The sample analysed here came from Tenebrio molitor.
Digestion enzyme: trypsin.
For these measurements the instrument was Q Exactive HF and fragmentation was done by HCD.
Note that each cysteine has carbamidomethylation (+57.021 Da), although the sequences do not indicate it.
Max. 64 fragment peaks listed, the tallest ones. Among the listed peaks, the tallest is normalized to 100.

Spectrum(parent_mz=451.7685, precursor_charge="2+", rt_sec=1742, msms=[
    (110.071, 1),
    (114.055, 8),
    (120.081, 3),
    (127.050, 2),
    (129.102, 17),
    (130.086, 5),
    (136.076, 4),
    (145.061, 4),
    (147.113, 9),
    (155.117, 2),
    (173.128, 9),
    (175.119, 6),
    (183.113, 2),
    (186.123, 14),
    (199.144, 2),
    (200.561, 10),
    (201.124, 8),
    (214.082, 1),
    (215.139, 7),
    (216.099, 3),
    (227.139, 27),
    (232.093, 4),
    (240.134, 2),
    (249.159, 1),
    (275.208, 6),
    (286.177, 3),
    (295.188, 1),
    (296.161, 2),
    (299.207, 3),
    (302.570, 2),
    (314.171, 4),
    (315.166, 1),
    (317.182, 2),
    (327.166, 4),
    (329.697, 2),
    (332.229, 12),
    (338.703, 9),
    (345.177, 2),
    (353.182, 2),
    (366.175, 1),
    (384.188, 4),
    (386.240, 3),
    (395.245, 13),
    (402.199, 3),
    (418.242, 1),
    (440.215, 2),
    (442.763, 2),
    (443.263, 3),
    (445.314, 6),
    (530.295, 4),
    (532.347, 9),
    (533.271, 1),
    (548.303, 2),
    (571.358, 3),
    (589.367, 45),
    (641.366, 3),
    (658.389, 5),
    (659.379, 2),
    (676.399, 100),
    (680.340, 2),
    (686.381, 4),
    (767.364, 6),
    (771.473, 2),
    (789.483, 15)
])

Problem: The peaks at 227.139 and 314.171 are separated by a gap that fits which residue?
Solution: Observed 87.032, residue mass 87.032, matched to serine (S).

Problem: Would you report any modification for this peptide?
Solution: Yes, this peptide carries acetylation on the N-terminus.

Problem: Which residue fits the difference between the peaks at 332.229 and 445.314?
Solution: Delta = 113.085; match: leucine or isoleucine (L/I) (residue mass 113.084).

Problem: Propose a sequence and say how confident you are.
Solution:
#1 (+42.01)-ALSGSLGKK	99%

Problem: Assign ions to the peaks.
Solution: {"676.399": "y_7+", "589.367": "y_6+", "227.139": "b_2+", "129.102": "y_1-H2O+", "789.483": "y_8+", "186.123": "internal GK", "395.245": "y_8++", "332.229": "y_3+", "147.113": "y_1+", "338.703": "y_7++", "173.128": "internal LS-CO", "532.347": "y_5+", "201.124": "internal LS", "114.055": "b_1+", "445.314": "y_4+", "275.208": "y_2+", "130.086": "y_1-NH3+", "658.389": "y_7-H2O+", "145.061": "internal SG", "314.171": "b_3+", "232.093": "internal SGS", "299.207": "internal LGK", "386.240": "y_8-H2O++", "571.358": "y_6-H2O+", "286.177": "a_3+", "296.161": "b_3-H2O+", "771.473": "y_8-H2O+", "659.379": "y_7-NH3+", "442.763": "precursor-H2O++", "183.113": "internal LS-H2O", "440.215": "b_5-H2O+", "127.050": "internal SG-H2O", "345.177": "internal LSGS", "353.182": "b_4-H2O+", "199.144": "a_2+", "329.697": "y_7-H2O++", "295.188": "y_6++", "315.166": "internal GSLG", "214.082": "internal SGS-H2O"}

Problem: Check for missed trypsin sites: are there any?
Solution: 1, after K8.

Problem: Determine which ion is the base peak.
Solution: m/z 676.399 is assigned as y_7+, that is, the last 7 residues (SGSLGKK), charge 1+.

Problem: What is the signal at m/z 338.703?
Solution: Assignment for m/z 338.703: y_7++, i.e. the last 7 residues (SGSLGKK), charge 2+.

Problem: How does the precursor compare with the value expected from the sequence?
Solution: A theoretical m/z of 451.7689 puts the error at -0.9 ppm.